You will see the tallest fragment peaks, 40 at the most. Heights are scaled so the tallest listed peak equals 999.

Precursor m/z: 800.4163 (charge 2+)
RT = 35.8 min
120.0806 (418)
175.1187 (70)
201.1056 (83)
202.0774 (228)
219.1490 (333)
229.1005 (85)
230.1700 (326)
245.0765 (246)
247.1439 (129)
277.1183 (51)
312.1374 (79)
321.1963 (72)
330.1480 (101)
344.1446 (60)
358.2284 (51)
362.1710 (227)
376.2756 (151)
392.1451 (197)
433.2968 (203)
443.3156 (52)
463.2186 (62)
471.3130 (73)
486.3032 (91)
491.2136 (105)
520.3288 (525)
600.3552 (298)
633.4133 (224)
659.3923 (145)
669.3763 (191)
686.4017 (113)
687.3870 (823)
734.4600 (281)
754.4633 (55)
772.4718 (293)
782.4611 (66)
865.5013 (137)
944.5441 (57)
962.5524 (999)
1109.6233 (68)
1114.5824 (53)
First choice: FVDEFPMTISGK[+229.1629] (0.99)
Modified residues: a TMT 6/10/11-plex tag on K12 | Formula: C71[13C]4H115N14[15N]O21S | Theoretical neutral mass: 1598.8217 Da | Order not fixed by the main ion series: F1-V2
Annotation: y1 (376.2756); y2 (433.2968); y3 (520.3288); y4 (633.4133); y5 (734.4600); y6 (865.5013); y7 (962.5524); y8 (1109.6233); b2 (247.1439); b3 (362.1710); b4 (491.2136); y7-18 (944.5441); a2 (219.1490); a4 (463.2186); int(PM-28) (201.1056); int(PM) (229.1005); int(DE) (245.0765); int(EF) (277.1183); int(PMT-18) (312.1374); int(PMT) (330.1480); int(VDE) (344.1446); int(DEF) (392.1451); immonium F (120.0806); tag ion (230.1700)

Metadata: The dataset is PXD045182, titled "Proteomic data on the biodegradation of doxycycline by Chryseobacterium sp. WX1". organism=Chryseobacterium sp. P567. The sample: strain: WX1; material: cells; time: 24 h; medium: doxycycline degradation medium. The digestion used trypsin. MS instrument: Orbitrap Exploris 480 | fragmentation: HCD.